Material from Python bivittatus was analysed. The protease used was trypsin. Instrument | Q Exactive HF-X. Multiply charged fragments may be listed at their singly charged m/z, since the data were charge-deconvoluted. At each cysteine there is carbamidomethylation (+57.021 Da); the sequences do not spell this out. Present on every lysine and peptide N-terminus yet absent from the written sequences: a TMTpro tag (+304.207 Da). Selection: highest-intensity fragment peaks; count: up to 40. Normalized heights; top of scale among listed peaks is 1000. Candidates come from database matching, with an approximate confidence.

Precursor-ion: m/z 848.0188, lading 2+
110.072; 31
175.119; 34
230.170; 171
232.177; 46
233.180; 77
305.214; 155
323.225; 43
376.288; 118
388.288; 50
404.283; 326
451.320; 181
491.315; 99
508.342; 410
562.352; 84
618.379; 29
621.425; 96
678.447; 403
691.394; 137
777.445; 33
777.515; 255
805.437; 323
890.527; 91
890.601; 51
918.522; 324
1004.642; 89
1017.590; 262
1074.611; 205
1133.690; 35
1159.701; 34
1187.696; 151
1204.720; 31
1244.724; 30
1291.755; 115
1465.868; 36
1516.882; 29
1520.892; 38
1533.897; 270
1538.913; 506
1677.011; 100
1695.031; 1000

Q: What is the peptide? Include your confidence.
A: {"VSAENIVGIGK": "99%"}

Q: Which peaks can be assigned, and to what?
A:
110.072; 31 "none"
175.119; 34 "none"
230.170; 171 "none"
232.177; 46 "none"
233.180; 77 "none"
305.214; 155 "whole tag"
323.225; 43 "none"
376.288; 118 "a1"
388.288; 50 "none"
404.283; 326 "b1"
451.320; 181 "y1"
491.315; 99 "b2"
508.342; 410 "y2"
562.352; 84 "b3"
618.379; 29 "none"
621.425; 96 "y3"
678.447; 403 "y4"
691.394; 137 "b4"
777.445; 33 "a5"
777.515; 255 "y5"
805.437; 323 "b5"
890.527; 91 "a6"
890.601; 51 "y6"
918.522; 324 "b6"
1004.642; 89 "y7"
1017.590; 262 "b7"
1074.611; 205 "b8"
1133.690; 35 "y8"
1159.701; 34 "a9"
1187.696; 151 "b9"
1204.720; 31 "y9"
1244.724; 30 "b10"
1291.755; 115 "y10"
1465.868; 36 "none"
1516.882; 29 "none"
1520.892; 38 "none"
1533.897; 270 "none"
1538.913; 506 "none"
1677.011; 100 "none"
1695.031; 1000 "parent"